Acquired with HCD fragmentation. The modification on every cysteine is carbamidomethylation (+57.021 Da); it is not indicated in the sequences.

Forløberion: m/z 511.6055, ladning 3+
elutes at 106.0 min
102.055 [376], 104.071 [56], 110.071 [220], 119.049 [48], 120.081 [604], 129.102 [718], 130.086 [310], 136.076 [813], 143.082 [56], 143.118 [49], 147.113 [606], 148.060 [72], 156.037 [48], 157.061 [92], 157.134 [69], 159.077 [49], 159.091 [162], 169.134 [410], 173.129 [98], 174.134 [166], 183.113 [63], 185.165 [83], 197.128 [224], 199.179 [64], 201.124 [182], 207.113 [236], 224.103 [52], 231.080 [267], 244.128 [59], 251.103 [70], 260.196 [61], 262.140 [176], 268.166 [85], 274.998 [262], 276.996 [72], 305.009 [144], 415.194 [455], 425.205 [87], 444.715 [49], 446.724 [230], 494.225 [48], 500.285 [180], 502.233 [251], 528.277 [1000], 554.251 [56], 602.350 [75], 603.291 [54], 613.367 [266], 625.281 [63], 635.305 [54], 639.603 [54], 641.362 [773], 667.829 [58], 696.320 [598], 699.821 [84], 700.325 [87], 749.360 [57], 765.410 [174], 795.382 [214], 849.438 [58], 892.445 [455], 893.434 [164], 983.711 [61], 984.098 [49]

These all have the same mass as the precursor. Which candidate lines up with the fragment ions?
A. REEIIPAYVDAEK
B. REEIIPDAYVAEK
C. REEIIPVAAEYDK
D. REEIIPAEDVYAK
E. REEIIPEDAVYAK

C, REEIIPVAAEYDK. Matched b and y ions: 7 for A, 7 for B, 12 for C, 7 for D and 7 for E.

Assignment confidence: very high
Fragment assignments:
- 528.28: b4
- 136.08: imm(Y)
- 641.36: b5
- 129.10: y1-18
- 147.11: y1
- 696.32: y6
- 415.19: b3
- 892.45: y8
- 169.13: int PV-28
- 102.06: imm(E)
- 130.09: y1-17
- 613.37: a5
- 446.72: y8^2
- 197.13: int PV
- 795.38: y7
- 500.29: a4
- 262.14: y2
- 425.21: y3
- 268.17: int PVA
- 625.28: y5
- 244.13: y2-18
- 143.08: int AA
- 554.25: y4